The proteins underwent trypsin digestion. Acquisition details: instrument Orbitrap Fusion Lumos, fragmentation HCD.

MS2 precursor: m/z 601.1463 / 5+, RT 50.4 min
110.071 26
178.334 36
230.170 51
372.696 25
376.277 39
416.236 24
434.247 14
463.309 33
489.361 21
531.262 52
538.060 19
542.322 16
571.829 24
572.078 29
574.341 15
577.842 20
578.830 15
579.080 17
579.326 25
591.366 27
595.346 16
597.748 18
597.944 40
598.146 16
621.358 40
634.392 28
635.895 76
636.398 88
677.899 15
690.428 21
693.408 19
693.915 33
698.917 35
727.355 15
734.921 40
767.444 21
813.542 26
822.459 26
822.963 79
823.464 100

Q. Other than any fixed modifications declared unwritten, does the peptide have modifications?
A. Yes, list a TMT 6/10/11-plex tag on the N-terminus, a TMT 6/10/11-plex tag on K15 and a TMT 6/10/11-plex tag on K21.

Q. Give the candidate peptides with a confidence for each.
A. {"[TMT6plex]-AIRDGVIEASINHEK[TMT6plex]GYVQSK[TMT6plex]": "99%"}

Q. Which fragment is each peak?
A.
230.170 → intact tag
734.921 → b12++
597.944 → precursor-NH3^5 iso1
621.358 → b10++
376.277 → y1
698.917 → y8++
463.309 → y2
634.392 → y7++
591.366 → y3
110.071 → imm(H)
767.444 → y9++
690.428 → y4
577.842 → b9++
597.748 → precursor-NH3^5
598.146 → precursor-NH3^5 iso2
542.322 → b8++
677.899 → b11++
574.341 → y3-NH3

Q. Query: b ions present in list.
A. b8, b9, b10, b11 and b12.

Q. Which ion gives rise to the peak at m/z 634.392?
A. m/z 634.392, ion y7++, the last 7 residues (KGYVQSK), charge 2+.